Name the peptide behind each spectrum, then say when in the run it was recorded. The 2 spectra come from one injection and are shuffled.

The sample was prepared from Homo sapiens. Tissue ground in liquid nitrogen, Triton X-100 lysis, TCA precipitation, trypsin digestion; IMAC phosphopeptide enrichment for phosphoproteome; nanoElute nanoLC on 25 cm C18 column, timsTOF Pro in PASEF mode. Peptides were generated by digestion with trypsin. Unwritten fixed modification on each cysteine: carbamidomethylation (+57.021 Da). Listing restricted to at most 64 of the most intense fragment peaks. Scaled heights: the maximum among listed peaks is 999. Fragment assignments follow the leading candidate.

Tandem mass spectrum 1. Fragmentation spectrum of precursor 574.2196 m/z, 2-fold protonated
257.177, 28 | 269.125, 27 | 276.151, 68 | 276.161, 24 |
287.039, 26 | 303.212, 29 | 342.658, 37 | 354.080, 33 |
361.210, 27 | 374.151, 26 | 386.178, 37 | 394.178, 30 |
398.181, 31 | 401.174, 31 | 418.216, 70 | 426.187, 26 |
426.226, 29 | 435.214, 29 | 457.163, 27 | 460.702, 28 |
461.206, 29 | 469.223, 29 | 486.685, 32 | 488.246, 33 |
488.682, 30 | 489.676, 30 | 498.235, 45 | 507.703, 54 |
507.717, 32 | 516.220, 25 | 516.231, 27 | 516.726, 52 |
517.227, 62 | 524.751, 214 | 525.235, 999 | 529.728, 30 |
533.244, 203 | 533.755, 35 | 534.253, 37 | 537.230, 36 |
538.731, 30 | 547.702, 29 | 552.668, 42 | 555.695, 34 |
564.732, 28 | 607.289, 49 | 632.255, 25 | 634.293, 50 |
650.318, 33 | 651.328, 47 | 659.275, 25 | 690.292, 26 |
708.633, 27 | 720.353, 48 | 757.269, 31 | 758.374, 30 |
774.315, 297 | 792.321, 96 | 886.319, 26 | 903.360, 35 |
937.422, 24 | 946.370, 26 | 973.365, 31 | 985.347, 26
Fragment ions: {"y2": 276.151, "b3": 418.216, "b4": 533.244, "b6": 757.269, "y3-NH3": 374.151, "y5-H3PO4": 517.227, "y6-H3PO4": 632.255, "b4-NH3": 516.220, "b7-H3PO4": 774.315, "b8-H3PO4": 903.360, "precursor-H3PO4(2+)": 525.235}
Assignment: RFNDGS[Phospho]DEK (98%)
RT (min): 7.9

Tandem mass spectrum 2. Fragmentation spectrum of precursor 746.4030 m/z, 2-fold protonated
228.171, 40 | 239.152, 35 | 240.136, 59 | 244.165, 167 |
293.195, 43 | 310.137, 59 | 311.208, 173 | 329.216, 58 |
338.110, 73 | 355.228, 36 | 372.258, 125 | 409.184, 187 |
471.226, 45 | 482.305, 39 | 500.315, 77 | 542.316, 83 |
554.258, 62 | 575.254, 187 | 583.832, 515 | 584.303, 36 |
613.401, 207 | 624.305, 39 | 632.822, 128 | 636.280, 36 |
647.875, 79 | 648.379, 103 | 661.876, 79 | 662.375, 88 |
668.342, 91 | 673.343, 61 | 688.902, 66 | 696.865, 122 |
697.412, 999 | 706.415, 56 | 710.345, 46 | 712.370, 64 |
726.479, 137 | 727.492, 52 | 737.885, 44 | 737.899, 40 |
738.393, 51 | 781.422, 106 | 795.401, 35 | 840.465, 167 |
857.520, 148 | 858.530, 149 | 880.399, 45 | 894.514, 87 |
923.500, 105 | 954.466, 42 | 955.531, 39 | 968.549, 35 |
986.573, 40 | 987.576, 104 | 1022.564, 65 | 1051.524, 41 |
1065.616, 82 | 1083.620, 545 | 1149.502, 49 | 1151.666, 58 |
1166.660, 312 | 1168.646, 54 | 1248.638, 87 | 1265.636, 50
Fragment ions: {"y2": 244.165, "y3": 372.258, "y4": 500.315, "y5": 613.401, "y6": 726.479, "y7": 857.520, "y8": 986.573, "y9": 1083.620, "y9(2+)": 542.316, "y10(2+)": 632.822, "y11(2+)": 696.865, "b2": 228.171, "b3": 409.184, "b10": 1248.638, "b11(2+)": 673.343, "y3-NH3": 355.228, "y4-H2O": 482.305, "y8-H2O": 968.549, "y9-H2O": 1065.616, "y10-H3PO4": 1166.660, "y10-H3PO4(2+)": 583.832, "y10-NH3(2+)": 624.305, "y11-H3PO4(2+)": 647.875, "b3-H3PO4": 311.208, "b6-H3PO4": 668.342, "b7-H3PO4": 781.422, "b8-H3PO4": 894.514, "b9-H3PO4": 1022.564, "precursor-H3PO4(2+)": 697.412, "precursor-NH3(2+)": 737.885, "int. PEMI": 471.226, "int. PEMIIQ": 712.370, "y11-H3PO4(2+) M+1": 648.379, "precursor-NH3(2+) M+1": 738.393, "y7 M+1": 858.530}
Assignment: VKT[Phospho]PEMIIQKPK (99%)
RT (min): 28.1